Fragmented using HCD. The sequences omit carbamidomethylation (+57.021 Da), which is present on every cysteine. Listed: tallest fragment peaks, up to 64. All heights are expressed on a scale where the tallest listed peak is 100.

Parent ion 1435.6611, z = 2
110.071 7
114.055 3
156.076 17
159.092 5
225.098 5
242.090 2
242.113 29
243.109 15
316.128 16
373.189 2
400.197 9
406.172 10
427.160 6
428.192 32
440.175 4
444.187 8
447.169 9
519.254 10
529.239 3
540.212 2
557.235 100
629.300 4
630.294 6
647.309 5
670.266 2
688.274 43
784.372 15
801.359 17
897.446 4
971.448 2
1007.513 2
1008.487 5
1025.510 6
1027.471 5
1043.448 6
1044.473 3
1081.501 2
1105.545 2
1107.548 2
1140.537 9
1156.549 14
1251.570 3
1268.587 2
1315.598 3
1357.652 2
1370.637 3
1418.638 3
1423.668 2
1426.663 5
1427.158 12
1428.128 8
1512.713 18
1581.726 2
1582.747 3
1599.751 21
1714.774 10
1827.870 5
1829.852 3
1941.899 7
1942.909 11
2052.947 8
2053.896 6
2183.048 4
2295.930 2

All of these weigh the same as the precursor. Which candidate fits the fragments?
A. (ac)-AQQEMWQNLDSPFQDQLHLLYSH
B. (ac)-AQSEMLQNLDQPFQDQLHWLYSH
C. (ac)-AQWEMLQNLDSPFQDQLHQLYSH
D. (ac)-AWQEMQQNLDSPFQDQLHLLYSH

The answer is C, (ac)-AQWEMLQNLDSPFQDQLHQLYSH.

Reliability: 99%
Matched peaks:
b4	557.235
b5	688.274
b3	428.192
b2	242.113
y13	1599.751
y12	1512.713
b6	801.359
y1	156.076
int(WE)	316.128
y6	784.372
y2	243.109
b9	1156.549
parent-NH3 2+	1427.158
y16 13C	1942.909
y3	406.172
y4	519.254
y14	1714.774
y9	1140.537
int(WEM)	447.169
a3	400.197
int(QWE)	444.187
y17-NH3	2052.947
Imm-H	110.071
y16	1941.899
b8	1043.448
y8	1025.510
y5-NH3	630.294
y8-NH3	1008.487
y5	647.309
y2-H2O	225.098
parent-H2O 2+	1426.663
y15	1827.870
Imm-W	159.092
y5-H2O	629.300
y7	897.446
y18	2183.048
b1	114.055
y22-NH3 2+	1370.637
y13-NH3	1582.747
a4	529.239
y10-NH3	1251.570
y13-H2O	1581.726
int(MLQ)	373.189
b5-H2O	670.266
b4-NH3	540.212
y8-H2O	1007.513
y16 2+	971.448
y10	1268.587